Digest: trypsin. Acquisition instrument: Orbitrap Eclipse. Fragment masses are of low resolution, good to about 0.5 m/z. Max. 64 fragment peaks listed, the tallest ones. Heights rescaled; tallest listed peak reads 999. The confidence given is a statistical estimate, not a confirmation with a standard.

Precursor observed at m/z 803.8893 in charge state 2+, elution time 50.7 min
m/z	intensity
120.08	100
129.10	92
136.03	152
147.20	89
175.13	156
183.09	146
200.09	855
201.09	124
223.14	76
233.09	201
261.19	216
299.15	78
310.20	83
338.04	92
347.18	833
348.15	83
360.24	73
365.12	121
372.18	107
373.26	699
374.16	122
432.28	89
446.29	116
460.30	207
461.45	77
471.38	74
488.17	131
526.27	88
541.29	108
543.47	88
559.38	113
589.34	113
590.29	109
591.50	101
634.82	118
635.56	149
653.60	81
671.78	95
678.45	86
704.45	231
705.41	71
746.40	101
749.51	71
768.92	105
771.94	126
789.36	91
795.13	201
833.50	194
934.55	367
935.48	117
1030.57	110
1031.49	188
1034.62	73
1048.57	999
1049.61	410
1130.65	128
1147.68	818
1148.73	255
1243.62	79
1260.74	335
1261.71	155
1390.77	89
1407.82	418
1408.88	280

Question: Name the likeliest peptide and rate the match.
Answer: AQFLVNTEDTDPTR, near certain, 99%

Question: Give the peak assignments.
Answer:
m/z 120.08: immonium F
m/z 175.13: y1
m/z 183.09: b2-17
m/z 200.09: b2
m/z 347.18: b3
m/z 373.26: y3
m/z 374.16: y3+i
m/z 432.28: a4
m/z 460.30: b4
m/z 461.45: b4+i
m/z 471.38: y4-17
m/z 559.38: b5
m/z 589.34: y5
m/z 704.45: y6
m/z 705.41: y6+i
m/z 795.13: prec-18(2+)
m/z 833.50: y7
m/z 934.55: y8
m/z 935.48: y8+i
m/z 1030.57: y9-18
m/z 1031.49: y9-17
m/z 1048.57: y9
m/z 1049.61: y9+i
m/z 1130.65: y10-17
m/z 1147.68: y10
m/z 1148.73: y10+i
m/z 1243.62: y11-17
m/z 1260.74: y11
m/z 1261.71: y11+i
m/z 1390.77: y12-17
m/z 1407.82: y12
m/z 1408.88: y12+i

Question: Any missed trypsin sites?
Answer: There are none.